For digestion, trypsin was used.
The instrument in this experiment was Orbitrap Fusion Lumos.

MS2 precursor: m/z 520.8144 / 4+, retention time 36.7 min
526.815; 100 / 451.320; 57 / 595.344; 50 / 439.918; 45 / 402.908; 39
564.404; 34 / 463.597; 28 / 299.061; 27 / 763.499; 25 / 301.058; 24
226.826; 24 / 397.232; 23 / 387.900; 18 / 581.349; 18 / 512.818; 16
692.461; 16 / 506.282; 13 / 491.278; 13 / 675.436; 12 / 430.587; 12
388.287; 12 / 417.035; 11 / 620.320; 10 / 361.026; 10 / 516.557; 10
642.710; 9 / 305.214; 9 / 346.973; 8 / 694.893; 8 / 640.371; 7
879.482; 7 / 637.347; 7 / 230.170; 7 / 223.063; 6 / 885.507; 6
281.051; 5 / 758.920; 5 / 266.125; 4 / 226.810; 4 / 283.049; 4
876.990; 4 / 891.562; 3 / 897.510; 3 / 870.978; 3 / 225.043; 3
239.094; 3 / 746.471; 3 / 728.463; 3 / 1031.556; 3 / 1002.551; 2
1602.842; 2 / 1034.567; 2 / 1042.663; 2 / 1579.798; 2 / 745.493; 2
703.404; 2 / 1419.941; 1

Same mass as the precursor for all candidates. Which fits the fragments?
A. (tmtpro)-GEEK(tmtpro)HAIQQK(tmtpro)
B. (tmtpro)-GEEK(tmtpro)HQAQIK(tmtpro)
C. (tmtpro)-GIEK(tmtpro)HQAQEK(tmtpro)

B.

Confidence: almost certain, 99%
Peak assignments:
m/z 526.815: b4^2
m/z 451.320: y1
m/z 595.344: b5^2
m/z 439.918: b6^3
m/z 564.404: y2
m/z 463.597: b7^3
m/z 763.499: y4
m/z 397.232: b5^3
m/z 692.461: y3
m/z 506.282: b8^3
m/z 491.278: b2
m/z 675.436: y3-NH3
m/z 620.320: b3
m/z 516.557: p-NH3^4
m/z 305.214: whole tag
m/z 694.893: b7^2
m/z 758.920: b8^2
m/z 266.125: int. HQ
m/z 891.562: y5
m/z 746.471: y4-NH3
m/z 745.493: y4-H2O